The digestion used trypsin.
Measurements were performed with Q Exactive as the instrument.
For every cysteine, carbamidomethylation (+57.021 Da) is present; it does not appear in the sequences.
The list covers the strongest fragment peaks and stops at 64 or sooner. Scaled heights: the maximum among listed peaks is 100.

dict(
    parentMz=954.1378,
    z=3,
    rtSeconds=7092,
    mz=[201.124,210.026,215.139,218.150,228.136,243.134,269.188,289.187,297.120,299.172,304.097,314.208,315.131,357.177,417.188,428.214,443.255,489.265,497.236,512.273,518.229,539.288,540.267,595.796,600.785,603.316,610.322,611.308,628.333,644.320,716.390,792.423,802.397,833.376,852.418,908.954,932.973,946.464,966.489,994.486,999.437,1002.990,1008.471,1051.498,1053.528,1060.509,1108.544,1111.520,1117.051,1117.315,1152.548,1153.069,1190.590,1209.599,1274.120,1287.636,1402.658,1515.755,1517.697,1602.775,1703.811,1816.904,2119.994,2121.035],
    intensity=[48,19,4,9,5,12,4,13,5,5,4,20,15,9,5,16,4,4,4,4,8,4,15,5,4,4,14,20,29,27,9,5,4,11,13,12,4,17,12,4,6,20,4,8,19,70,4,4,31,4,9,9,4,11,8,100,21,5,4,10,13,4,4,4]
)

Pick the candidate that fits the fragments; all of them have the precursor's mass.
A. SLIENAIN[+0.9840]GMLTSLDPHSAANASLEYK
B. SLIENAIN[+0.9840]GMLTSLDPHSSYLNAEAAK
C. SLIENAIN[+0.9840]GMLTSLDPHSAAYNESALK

B (SLIENAIN[+0.9840]GMLTSLDPHSSYLNAEAAK).

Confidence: 0.99
Ion assignments:
201.124  b2
215.139  LT internal
218.150  y2
228.136  LN internal
243.134  IE internal
289.187  y3
297.120  ENA-H2O internal
299.172  NAI internal
304.097  N[+0.9840]GM internal
314.208  b3
315.131  ENA internal
357.177  IEN internal
428.214  IENA internal
443.255  b4
489.265  y5
539.288  b5-H2O
540.267  b5-NH3
595.796  y11(2+)
603.316  y6
610.322  b6-H2O
611.308  b6-NH3
628.333  b6
644.320  y12(2+)
716.390  y7
852.418  y16(2+)
908.954  y17(2+)
966.489  y9
994.486  y19-NH3(2+)
1002.990  y19(2+)
1051.498  y20-H2O(2+)
1053.528  y10
1060.509  y20(2+)
1108.544  y21-NH3(2+)
1117.051  y21(2+)
1152.548  y22(2+)
1190.590  y11
1209.599  y23(2+)
1274.120  y24(2+)
1287.636  y12
1402.658  y13
1515.755  y14
1602.775  y15
1703.811  y16
1816.904  y17
2119.994  y20